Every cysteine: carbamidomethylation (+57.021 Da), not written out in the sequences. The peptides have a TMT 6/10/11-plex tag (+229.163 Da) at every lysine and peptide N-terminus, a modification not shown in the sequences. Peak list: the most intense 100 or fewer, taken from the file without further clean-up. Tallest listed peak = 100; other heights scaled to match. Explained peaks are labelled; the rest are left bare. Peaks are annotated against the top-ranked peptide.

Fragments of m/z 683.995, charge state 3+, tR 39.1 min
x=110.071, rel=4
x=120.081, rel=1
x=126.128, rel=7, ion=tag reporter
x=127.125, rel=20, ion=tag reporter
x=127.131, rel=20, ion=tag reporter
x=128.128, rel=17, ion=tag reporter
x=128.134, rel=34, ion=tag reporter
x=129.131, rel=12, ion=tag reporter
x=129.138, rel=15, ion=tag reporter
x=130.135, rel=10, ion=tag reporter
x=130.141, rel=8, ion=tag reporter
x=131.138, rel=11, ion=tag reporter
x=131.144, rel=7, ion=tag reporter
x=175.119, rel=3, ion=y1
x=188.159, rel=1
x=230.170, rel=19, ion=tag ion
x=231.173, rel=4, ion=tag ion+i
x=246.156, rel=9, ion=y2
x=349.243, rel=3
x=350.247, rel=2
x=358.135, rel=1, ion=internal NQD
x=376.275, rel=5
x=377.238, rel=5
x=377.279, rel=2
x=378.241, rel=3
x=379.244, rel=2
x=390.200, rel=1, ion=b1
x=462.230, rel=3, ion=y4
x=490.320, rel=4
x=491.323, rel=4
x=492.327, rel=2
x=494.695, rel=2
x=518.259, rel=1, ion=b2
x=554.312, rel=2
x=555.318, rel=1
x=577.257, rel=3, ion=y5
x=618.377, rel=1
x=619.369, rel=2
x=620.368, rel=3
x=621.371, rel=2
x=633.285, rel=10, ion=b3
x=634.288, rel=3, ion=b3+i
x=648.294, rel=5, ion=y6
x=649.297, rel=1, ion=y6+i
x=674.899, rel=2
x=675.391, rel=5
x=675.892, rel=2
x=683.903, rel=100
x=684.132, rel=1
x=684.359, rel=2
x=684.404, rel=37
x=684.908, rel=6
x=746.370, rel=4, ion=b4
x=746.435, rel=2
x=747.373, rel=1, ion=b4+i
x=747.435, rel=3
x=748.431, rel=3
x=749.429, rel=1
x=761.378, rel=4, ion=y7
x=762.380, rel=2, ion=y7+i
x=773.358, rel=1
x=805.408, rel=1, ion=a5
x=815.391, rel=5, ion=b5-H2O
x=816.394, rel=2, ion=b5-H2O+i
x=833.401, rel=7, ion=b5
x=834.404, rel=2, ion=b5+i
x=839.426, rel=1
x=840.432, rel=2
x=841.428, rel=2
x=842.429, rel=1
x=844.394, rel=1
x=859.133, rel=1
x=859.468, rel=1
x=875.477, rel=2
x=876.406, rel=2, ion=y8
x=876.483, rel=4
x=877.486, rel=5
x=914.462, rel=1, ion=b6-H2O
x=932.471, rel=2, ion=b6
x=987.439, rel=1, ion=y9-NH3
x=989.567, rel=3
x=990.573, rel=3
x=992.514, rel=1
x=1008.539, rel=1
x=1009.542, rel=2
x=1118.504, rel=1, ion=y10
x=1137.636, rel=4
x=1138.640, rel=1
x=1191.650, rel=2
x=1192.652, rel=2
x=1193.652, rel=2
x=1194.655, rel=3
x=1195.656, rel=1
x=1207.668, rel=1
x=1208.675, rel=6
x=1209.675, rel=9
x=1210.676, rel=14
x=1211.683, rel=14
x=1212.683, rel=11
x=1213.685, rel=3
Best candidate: CQDLSVNQDLADTDAR
Confidence: 99%
PTMs: only the fixed ones | Monoisotopic mass: 2048.9636 Da | Backbone bonds with an ion: 13 of 15 | Protein: Annexin A1 (Anxa1, P10107) | Protein's organism: Mus musculus | Neutral mass: 2048.963 Da
Likely interfering peptide: FLEQQNK (2+), giving y1 376.275, b2 490.320, y3 618.377, b3 619.369, y4 746.435, b5 875.477

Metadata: The sample derives from Mus musculus. Proteolytic enzyme: trypsin. Mass spectrometer: Orbitrap Exploris 240. Fragmentation method: HCD.